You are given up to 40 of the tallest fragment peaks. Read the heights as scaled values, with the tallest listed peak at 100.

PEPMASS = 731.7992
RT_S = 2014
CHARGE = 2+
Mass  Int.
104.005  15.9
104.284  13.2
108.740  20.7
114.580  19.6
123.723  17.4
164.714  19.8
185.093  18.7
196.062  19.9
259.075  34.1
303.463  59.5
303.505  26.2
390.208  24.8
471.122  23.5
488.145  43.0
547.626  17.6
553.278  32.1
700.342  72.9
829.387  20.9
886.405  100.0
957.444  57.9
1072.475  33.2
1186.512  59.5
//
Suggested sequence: EM[Oxidation]NDAGQ[Deamidated]FYTNR
Probability correct: 99%
Competing matches: none in contention
Mods: oxidation on M2 and deamidation on Q7
Elemental formula: C60H87N17O24S
Precursor mass error: +0.5 ppm
Protein match: Adenylyl cyclase-associated protein (capt, Q9VPX6)
Protein positions: 474-485
Taxon: Drosophila melanogaster
Neutral mass: 1461.584 Da
Order not fixed by the main ion series: E1-M2, T10-R12
Interpreted peaks: 259.08 [b2-18]; 390.21 [y3]; 488.15 [b4-18]; 553.28 [y4]; 700.34 [y5]; 829.39 [y6]; 886.41 [y7]; 957.44 [y8]; 1072.48 [y9]; 1186.51 [y10]

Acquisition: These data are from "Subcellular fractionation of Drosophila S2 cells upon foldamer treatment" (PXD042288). Sample species: Drosophila melanogaster. Experimental condition: material: cultured cells; medium: Schneider's Drosophila medium; time: 48 h. Peptides were produced with trypsin as the protease. Peptides were fragmented with HCD and the spectra were recorded on Q Exactive HF.